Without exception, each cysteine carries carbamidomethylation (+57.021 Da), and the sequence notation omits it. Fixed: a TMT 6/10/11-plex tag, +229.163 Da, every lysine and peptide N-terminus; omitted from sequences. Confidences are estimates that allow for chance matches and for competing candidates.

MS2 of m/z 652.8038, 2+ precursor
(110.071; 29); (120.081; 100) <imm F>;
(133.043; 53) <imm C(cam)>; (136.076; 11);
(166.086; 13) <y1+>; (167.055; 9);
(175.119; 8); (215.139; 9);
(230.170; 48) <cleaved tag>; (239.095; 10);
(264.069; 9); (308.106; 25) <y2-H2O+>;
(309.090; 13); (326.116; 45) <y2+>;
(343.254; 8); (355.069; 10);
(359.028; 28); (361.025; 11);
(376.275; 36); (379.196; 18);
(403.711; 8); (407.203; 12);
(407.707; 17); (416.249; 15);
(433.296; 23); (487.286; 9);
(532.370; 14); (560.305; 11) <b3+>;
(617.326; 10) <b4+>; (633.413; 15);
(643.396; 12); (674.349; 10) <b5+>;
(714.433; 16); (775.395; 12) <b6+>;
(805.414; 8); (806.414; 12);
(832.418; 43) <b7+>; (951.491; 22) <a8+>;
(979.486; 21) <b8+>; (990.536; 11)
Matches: {"GCLGGTGFCF": 0.99}
PTMs: only the fixed ones
Elemental formula: C54[13C]4H86N13[15N]O16S2
Calculated monoisotopic mass: 1303.5892 Da
Mass error: +2.9 ppm
Share of listed intensity explained: 52%
Organism: Oceanidesulfovibrio marinus
Neutral mass: 1303.593 Da

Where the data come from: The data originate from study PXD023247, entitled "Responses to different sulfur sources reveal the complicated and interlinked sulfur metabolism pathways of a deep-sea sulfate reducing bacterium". The biological material was derived from Oceanidesulfovibrio marinus. The protease here was trypsin. The mass spectrometer used was Q Exactive Plus, with HCD as the fragmentation method.